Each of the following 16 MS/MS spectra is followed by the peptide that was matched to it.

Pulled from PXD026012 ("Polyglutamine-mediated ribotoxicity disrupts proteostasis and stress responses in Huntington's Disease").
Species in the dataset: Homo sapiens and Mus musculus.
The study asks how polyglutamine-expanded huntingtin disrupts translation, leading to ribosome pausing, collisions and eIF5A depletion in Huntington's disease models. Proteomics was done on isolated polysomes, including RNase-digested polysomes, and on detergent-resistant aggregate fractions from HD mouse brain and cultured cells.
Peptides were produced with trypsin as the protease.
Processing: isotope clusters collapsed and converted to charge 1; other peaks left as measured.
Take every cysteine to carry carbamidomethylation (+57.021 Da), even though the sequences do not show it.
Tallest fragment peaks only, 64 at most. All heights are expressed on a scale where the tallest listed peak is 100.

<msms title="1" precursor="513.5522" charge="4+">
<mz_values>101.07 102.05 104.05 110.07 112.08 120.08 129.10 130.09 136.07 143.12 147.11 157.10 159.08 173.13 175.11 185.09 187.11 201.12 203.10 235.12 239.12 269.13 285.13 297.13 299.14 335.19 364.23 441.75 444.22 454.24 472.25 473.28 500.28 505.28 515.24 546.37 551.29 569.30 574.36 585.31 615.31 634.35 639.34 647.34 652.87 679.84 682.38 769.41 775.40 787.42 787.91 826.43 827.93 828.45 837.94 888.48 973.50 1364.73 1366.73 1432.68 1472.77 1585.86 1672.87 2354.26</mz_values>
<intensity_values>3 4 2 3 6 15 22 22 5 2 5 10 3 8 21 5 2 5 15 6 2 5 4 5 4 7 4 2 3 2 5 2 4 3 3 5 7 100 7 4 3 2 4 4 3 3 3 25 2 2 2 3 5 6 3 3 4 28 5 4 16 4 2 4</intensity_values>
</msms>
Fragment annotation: {"147.11": "y1 +K", "335.19": "y3 +ST", "634.35": "y11(2+)", "1364.73": "y12 +P", "364.23": "b3 +LLH", "574.36": "b5 +PI", "129.10": "y1-H2O", "130.09": "y1-NH3", "546.37": "a5", "101.07": "Q immonium", "102.05": "E immonium", "110.07": "H immonium", "120.08": "F immonium"}
What it could be: {"LLHPIIPEQSTFKVLSTK": 0.90}
Molecular formula: C96H159N23O26
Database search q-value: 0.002
Measured neutral mass: 2050.180 Da

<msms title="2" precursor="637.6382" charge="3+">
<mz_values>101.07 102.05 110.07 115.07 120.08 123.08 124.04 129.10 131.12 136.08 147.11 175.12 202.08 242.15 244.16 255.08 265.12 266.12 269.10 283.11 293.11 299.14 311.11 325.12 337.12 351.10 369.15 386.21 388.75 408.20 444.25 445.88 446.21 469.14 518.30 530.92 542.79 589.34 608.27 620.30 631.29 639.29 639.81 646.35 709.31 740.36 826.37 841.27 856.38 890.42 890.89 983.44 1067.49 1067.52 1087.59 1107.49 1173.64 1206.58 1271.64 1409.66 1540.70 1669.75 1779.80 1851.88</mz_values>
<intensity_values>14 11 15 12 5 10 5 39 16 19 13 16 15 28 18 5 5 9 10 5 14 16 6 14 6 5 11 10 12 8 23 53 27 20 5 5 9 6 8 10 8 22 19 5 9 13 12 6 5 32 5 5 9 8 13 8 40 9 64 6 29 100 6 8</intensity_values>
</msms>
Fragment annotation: {"147.11": "y1 +K", "244.16": "y2 +P", "1409.66": "y14", "1540.70": "y15 +M", "1669.75": "y16 +E", "242.15": "b2 +LQ", "1107.49": "b10", "129.10": "y1-H2O", "826.37": "y16-H2O(2+)", "1779.80": "y17-H2O", "890.89": "y17-NH3(2+)", "101.07": "Q immonium", "102.05": "E immonium"}
What it could be: {"LQEMSSKTDSATDTTAPK": 0.90}
Molecular formula: C77H131N21O33S
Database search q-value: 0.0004
Species: Mus musculus
Measured neutral mass: 1909.893 Da

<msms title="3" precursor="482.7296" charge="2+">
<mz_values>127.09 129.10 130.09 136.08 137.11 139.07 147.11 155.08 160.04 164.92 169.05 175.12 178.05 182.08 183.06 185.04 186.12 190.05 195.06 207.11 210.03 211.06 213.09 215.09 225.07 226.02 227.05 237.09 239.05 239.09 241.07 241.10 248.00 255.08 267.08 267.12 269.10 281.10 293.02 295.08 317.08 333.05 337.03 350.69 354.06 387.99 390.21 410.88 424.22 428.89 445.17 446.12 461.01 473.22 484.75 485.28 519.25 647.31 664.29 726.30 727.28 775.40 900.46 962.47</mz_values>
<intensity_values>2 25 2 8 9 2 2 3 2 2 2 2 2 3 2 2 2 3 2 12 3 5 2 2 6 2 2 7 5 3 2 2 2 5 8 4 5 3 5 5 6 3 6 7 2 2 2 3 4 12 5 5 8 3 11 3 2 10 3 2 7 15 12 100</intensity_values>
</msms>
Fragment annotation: {"175.12": "y1 +R", "390.21": "y4 +GSA", "519.25": "y5 +E", "647.31": "y6 +Q", "775.40": "y7 +K", "190.05": "b1 +[Acetyl]-M[Oxidation]"}
What it could be: {"[Acetyl]-M[Oxidation]KQEGSAR": 0.90}
Molecular formula: C37H65N13O15S
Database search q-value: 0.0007
Measured neutral mass: 963.445 Da

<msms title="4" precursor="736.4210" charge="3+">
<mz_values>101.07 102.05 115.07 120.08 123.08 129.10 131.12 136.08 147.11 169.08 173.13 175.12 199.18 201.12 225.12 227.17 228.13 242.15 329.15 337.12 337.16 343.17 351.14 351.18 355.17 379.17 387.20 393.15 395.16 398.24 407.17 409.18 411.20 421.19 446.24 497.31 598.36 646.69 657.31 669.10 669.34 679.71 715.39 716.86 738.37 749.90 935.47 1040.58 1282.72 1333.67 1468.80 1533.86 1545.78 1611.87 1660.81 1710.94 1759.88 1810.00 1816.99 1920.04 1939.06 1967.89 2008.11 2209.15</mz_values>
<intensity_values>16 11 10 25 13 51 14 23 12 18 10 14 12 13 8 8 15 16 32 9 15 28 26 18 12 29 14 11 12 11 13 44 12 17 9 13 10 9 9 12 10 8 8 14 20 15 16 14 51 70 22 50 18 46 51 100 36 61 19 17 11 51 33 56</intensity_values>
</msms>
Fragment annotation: {"175.12": "y1 +R", "1282.72": "y10", "749.90": "y12(2+) +TD", "1611.87": "y13 +I", "1710.94": "y14 +V", "1810.00": "y15 +V", "398.24": "b4", "497.31": "b5 +V", "1920.04": "y16-H2O", "101.07": "Q immonium", "102.05": "E immonium"}
What it could be: {"LGVQVVITDPEKLDQIRQR": 0.90}
Molecular formula: C96H167N29O30
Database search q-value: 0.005
Measured neutral mass: 2206.241 Da

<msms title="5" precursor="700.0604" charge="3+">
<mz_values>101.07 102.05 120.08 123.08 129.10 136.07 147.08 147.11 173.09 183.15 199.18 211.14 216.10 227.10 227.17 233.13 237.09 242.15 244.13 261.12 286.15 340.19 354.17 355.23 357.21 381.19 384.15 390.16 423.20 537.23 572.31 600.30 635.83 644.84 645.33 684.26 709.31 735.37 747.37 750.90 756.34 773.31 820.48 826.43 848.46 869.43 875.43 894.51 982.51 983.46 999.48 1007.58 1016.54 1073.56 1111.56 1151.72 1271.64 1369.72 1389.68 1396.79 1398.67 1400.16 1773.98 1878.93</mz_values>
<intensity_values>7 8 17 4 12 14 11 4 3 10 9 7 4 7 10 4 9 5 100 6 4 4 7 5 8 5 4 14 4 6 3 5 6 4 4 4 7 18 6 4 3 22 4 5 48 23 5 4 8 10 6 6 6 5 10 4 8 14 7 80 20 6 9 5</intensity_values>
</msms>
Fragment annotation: {"147.08": "y1 +Q", "244.13": "y2 +P", "357.21": "y3 +L", "572.31": "b5", "735.37": "b6 +Y", "848.46": "b7 +L", "1016.54": "b9 +PA", "1073.56": "b10 +G", "644.84": "b12(2+) +QS", "750.90": "b14(2+) +VL", "227.10": "y2-NH3", "340.19": "y3-NH3", "1007.58": "y9-H2O", "1271.64": "b12-NH3", "635.83": "b12-H2O(2+)", "1369.72": "b13-H2O", "354.17": "internal PAGQ", "355.23": "internal LLQ", "101.07": "Q immonium", "136.07": "Y immonium"}
What it could be: {"SRNITYLPAGQSVLLQLPQ": 0.99}
Molecular formula: C94H156N26O28
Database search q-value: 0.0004
Measured neutral mass: 2097.159 Da

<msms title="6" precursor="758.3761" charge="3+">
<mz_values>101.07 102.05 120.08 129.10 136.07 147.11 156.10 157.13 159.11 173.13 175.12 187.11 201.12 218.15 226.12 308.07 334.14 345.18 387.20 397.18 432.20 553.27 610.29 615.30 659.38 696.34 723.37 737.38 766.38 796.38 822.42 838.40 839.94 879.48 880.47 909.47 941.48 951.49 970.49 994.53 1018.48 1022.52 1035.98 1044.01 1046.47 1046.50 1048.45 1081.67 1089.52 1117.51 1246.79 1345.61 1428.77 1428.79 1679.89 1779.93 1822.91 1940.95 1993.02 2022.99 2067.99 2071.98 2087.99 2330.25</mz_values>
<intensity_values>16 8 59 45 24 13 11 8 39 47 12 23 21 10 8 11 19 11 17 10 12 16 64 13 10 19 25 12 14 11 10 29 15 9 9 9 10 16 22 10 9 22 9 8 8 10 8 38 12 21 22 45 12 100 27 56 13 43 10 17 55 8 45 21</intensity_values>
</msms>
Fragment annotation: {"147.11": "y1 +K", "218.15": "y2 +A", "766.38": "y6", "879.48": "y7 +L", "1428.79": "y12", "839.94": "y14(2+) +YS", "1779.93": "y15 +T", "970.49": "y16(2+) +C", "1044.01": "y17(2+) +M[Oxidation]", "696.34": "y17(3+)", "187.11": "b2 +SV", "334.14": "b3 +M[Oxidation]", "129.10": "y1-H2O", "201.12": "y2-NH3", "2022.99": "y17-CH4SO", "159.11": "a2", "101.07": "Q immonium", "120.08": "F immonium", "136.07": "Y immonium"}
What it could be: {"SVM[Oxidation]CTYSPPLNKLFCQLAK": 0.99}
Molecular formula: C100H161N25O29S3
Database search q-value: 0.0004
Measured neutral mass: 2272.106 Da

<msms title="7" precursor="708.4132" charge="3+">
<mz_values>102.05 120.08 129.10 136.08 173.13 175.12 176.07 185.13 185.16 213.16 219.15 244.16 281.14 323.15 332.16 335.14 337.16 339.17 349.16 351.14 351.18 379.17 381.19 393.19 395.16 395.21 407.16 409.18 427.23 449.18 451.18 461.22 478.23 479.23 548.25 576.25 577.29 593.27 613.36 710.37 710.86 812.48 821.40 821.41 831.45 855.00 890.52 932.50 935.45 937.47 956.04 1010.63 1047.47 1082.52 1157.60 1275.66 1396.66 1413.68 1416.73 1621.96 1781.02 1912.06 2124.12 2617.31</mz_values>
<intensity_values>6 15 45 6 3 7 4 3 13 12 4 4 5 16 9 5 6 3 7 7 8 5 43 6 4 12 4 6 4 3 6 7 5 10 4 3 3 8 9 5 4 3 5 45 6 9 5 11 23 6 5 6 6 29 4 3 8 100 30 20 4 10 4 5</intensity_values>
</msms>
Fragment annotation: {"175.12": "y1 +R", "1010.63": "y9", "1621.96": "y15", "855.00": "y16(2+) +S", "890.52": "y17(2+) +A", "956.04": "y18(2+) +M", "213.16": "b2 +VL", "185.16": "a2", "102.05": "E immonium"}
What it could be: {"VLMASPVGKTEPQVLATLLR": 0.90}
Molecular formula: C95H167N25O27S
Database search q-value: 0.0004
Species: Mus musculus
Measured neutral mass: 2122.218 Da

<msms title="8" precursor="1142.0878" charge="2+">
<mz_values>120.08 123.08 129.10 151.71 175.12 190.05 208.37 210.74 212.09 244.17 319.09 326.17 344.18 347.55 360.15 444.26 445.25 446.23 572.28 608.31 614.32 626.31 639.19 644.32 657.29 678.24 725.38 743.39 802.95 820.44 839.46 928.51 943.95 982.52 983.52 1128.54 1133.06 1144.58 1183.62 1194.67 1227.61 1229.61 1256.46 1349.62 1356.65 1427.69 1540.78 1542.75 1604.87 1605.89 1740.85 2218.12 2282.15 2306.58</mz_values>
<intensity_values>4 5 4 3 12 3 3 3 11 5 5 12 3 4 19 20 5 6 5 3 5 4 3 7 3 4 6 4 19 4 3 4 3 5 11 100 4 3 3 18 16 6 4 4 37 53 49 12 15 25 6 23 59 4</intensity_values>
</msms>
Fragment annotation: {"175.12": "y1 +R", "572.28": "y4 +SYF", "1128.54": "y9", "1227.61": "y10 +V", "614.32": "y10(2+)", "1356.65": "y11 +E", "1427.69": "y12 +A", "1540.78": "y13 +L", "344.18": "b3 +ETL", "644.32": "b6 +AQT", "743.39": "b7 +V", "326.17": "b3-H2O", "626.31": "b6-H2O", "725.38": "b7-H2O", "839.46": "b8-NH3", "1133.06": "precursor-H2O(2+)", "120.08": "F immonium"}
What it could be: {"ETLAQTVLAEVPTQMVSYFR": 0.90}
Molecular formula: C102H163N25O32S
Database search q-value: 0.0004
Species: Mus musculus
Measured neutral mass: 2282.161 Da

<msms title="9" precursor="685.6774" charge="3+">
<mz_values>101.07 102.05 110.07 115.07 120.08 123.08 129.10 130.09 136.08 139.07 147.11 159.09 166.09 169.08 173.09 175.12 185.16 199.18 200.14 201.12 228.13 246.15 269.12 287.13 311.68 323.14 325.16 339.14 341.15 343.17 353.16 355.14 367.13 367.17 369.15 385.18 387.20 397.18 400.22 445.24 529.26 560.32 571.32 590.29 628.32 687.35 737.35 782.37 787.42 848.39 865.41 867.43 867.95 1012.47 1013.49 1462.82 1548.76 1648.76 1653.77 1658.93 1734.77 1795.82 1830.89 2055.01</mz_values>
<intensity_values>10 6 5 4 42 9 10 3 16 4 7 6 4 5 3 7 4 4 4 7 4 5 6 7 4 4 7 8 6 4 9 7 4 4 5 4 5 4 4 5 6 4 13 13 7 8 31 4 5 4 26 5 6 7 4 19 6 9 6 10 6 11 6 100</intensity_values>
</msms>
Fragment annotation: {"175.12": "y1 +R", "246.15": "y2 +A", "590.29": "y5 +TNE", "737.35": "y6 +F", "865.41": "y7 +Q", "1012.47": "y8 +F", "173.09": "b2 +AT", "287.13": "b3 +N", "400.22": "b4 +I", "529.26": "b5 +E", "628.32": "b6 +V", "269.12": "b3-H2O", "1548.76": "b14-H2O", "101.07": "Q immonium", "102.05": "E immonium", "120.08": "F immonium"}
What it could be: {"ATNIEVLSNTFQFTNEAR": 0.99}
Molecular formula: C89H139N25O31
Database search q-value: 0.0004
Measured neutral mass: 2054.010 Da

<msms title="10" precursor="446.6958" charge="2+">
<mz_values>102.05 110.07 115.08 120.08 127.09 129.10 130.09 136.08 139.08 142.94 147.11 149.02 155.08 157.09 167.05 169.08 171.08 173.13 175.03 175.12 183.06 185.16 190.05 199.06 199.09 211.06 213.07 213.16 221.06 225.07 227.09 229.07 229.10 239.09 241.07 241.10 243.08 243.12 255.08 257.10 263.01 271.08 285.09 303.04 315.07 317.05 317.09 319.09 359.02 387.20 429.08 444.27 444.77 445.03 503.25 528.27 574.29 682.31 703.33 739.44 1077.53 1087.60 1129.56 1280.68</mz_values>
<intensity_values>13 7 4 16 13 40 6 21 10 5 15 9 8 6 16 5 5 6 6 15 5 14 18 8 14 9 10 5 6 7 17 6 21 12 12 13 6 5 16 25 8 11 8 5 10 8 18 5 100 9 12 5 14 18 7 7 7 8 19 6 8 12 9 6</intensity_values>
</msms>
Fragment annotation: {"175.12": "y1 +R", "503.25": "y5", "574.29": "y6 +A", "703.33": "y7 +E", "190.05": "b1 +[Acetyl]-M[Oxidation]", "319.09": "b2 +E", "102.05": "E immonium"}
What it could be: {"[Acetyl]-M[Oxidation]EAAAGER": 0.90}
Molecular formula: C34H57N11O15S
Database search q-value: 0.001
Species: Mus musculus
Measured neutral mass: 891.377 Da

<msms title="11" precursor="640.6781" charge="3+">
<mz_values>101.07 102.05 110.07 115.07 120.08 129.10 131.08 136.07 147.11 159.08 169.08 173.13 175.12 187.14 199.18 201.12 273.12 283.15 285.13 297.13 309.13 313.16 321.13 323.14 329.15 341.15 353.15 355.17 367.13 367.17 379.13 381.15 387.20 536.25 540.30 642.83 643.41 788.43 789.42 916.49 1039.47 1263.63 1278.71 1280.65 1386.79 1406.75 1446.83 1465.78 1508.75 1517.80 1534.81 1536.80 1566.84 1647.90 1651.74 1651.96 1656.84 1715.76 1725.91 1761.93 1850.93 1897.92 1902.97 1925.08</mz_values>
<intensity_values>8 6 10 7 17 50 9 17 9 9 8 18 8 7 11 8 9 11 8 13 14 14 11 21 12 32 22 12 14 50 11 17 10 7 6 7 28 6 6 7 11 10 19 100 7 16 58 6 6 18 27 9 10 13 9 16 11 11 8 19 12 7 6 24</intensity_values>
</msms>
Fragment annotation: {"147.11": "y1 +K", "788.43": "y8", "1406.75": "y13", "1534.81": "y14 +Q", "1647.90": "y15 +L", "1761.93": "y16 +N", "159.08": "b2 +AS", "273.12": "b3 +N", "129.10": "y1-H2O", "201.12": "y4-NH3(2+)", "1517.80": "y14-NH3", "131.08": "a2", "101.07": "Q immonium", "136.07": "Y immonium"}
What it could be: {"ASNLQDLVYKNGQAGITK": 0.90}
Molecular formula: C83H138N24O28
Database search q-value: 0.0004
Measured neutral mass: 1919.012 Da

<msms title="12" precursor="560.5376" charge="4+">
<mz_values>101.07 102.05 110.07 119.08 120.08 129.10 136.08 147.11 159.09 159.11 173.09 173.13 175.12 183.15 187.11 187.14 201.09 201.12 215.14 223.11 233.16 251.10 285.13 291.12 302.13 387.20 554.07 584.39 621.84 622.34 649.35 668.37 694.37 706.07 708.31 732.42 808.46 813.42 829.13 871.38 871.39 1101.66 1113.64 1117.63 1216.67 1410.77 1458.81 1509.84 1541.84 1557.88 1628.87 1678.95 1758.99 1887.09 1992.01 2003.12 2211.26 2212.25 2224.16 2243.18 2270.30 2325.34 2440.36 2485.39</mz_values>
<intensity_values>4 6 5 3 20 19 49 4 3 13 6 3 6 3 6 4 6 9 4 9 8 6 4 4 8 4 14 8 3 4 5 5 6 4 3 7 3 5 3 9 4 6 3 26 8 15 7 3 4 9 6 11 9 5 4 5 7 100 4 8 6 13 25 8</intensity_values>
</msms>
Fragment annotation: {"175.12": "y1 +R", "813.42": "y7", "649.35": "y11(2+)", "1410.77": "y12 +L", "1509.84": "y13 +V", "1992.01": "y17-H2O", "101.07": "Q immonium", "102.05": "E immonium", "110.07": "H immonium"}
What it could be: {"TQEQQDVLENLKHELATSR": 0.90}
Molecular formula: C93H155N29O35
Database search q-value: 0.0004
Species: Mus musculus
Measured neutral mass: 2238.121 Da

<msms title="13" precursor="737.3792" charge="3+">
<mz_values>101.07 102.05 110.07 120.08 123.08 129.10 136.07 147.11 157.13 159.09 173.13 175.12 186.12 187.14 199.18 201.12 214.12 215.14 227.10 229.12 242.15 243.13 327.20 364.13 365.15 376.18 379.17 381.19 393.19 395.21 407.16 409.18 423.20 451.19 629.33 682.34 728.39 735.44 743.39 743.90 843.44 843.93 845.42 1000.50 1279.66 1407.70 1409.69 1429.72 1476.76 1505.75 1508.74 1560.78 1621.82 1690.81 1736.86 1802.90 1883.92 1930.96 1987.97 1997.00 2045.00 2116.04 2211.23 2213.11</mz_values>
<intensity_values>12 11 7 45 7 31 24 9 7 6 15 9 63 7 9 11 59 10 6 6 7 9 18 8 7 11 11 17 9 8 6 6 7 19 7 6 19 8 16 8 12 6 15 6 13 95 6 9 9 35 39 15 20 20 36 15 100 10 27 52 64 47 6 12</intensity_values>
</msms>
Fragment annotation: {"147.11": "y1 +K", "1407.70": "y13", "1508.74": "y14 +T", "1621.82": "y15 +I", "1736.86": "y16 +D", "1883.92": "y17 +F", "1997.00": "y18 +I", "214.12": "b2 +NV", "327.20": "b3 +I", "129.10": "y1-H2O", "201.12": "y2-NH3", "186.12": "a2", "187.14": "internal IT-CO", "215.14": "internal IT", "229.12": "internal DI", "376.18": "internal IFD", "102.05": "E immonium", "120.08": "F immonium"}
What it could be: {"NVIFDITPGDEAGRFFVNAK": 0.90}
Molecular formula: C101H152N26O30
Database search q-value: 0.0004
Species: Mus musculus
Measured neutral mass: 2209.116 Da

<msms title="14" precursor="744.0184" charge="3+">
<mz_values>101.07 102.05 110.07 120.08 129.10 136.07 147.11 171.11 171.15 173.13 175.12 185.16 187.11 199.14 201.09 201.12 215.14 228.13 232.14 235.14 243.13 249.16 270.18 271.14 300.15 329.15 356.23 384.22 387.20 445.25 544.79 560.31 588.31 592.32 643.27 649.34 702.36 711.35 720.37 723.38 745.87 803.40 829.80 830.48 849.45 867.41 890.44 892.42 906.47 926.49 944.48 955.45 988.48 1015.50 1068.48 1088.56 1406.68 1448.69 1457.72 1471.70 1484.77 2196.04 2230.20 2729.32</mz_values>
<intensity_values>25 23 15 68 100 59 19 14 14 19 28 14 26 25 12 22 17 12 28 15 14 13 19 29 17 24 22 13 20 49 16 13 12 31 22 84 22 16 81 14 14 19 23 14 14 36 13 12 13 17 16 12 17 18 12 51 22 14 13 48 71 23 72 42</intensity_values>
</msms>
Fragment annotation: {"175.12": "y1 +R", "232.14": "y2 +G", "445.25": "y5 +GGV", "592.32": "y6 +F", "649.34": "y7 +G", "720.37": "y8 +A", "867.41": "y9 +M[Oxidation]", "1068.48": "y11 +NS", "171.11": "b2 +IG", "228.13": "b3 +G", "384.22": "b5 +GV", "588.31": "b7 +GF", "702.36": "b9 +GG", "944.48": "b11 +LE", "1015.50": "b12 +A", "890.44": "y10-CH4SO", "356.23": "a5", "271.14": "internal GGGV", "300.15": "internal GLE", "102.05": "E immonium", "120.08": "F immonium"}
What it could be: {"IGGGVGFGGLEAM[Oxidation]NSM[Oxidation]AGFGGVGR": 0.99}
Molecular formula: C94H148N28O31S2
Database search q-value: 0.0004
Species: Mus musculus
Measured neutral mass: 2229.033 Da

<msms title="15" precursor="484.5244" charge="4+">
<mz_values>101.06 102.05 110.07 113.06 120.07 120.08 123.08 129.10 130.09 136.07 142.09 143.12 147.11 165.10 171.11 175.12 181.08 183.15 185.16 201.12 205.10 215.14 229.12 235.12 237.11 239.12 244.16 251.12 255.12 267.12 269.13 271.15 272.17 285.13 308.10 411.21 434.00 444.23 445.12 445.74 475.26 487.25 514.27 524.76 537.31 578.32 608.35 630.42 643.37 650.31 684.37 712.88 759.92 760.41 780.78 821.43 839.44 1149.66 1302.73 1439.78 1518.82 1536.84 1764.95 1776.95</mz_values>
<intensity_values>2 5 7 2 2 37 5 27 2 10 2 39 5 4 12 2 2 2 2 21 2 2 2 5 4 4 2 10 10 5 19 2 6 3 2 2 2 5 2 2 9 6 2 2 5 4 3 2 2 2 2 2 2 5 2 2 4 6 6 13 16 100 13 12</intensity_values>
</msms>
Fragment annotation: {"147.11": "y1 +K", "630.42": "y5", "1302.73": "y11", "1439.78": "y12 +H", "1536.84": "y13 +P", "1764.95": "y15 +DI", "171.11": "b2 +AV", "129.10": "y1-H2O", "130.09": "y1-NH3", "1518.82": "y13-H2O", "759.92": "y13-H2O(2+)", "760.41": "y13-NH3(2+)", "143.12": "a2", "201.12": "internal DI-CO", "229.12": "internal DI", "235.12": "internal PH", "102.05": "E immonium", "110.07": "H immonium"}
What it could be: {"AVDIPHMDIEALKKLNK": 0.90}
Molecular formula: C86H147N23O25S
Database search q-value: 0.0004
Measured neutral mass: 1934.068 Da

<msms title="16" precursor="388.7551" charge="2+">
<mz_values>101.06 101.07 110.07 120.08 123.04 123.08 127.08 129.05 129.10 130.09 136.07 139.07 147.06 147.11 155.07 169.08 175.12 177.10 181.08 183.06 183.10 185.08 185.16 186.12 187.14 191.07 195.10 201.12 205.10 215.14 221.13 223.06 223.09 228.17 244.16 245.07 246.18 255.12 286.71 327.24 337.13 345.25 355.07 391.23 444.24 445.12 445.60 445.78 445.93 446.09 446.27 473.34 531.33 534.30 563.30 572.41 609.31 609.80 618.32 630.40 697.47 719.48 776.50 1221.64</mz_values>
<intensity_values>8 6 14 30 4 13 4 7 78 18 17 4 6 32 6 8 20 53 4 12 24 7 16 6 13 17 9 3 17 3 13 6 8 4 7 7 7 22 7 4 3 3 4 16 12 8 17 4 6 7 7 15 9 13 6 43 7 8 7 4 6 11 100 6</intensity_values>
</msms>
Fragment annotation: {"147.11": "y1 +K", "246.18": "y2 +V", "345.25": "y3 +V", "473.34": "y4 +K", "572.41": "y5 +V", "286.71": "y5(2+)", "719.48": "y6 +F", "205.10": "b2 +GF", "531.33": "b5 +VKV", "630.40": "b6 +V", "129.10": "y1-H2O", "130.09": "y1-NH3", "228.17": "y2-H2O", "327.24": "y3-H2O", "177.10": "a2", "776.50": "precursor", "120.08": "F immonium"}
What it could be: {"GFVKVVK": 0.99}
Molecular formula: C38H65N9O8
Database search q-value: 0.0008
Measured neutral mass: 775.496 Da